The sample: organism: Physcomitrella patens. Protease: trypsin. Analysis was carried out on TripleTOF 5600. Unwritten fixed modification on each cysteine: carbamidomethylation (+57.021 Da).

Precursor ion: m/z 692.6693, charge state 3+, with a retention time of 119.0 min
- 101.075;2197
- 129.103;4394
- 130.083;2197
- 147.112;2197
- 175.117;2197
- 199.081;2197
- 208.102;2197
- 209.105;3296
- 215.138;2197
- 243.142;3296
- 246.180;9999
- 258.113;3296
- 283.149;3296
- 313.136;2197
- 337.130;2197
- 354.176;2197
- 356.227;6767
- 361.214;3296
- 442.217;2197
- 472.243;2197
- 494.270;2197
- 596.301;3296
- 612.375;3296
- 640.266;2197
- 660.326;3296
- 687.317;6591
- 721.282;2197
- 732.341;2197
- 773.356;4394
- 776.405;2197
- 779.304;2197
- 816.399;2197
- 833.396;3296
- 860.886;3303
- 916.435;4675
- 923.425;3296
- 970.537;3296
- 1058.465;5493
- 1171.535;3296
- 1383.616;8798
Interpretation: NKLEQCVADGKLDDEDVK
Estimated confidence: 99%
Modifications: only the fixed ones; Elemental formula: C85H142N24O34S; Calculated mass: 2074.9841 Da; Precursor error: +0.9 ppm; Backbone bonds with an ion: 9 of 17; Precursor neutral mass: 2074.986 Da
Assigned peaks: y1 147.112; y2 246.180; y3 361.214; y7 833.396; y13 2+ 732.341; y15 2+ 860.886; b2 243.142; b3 356.227; b6 773.356; b8 2+ 472.243; y1-H2O 129.103; b5-NH3 596.301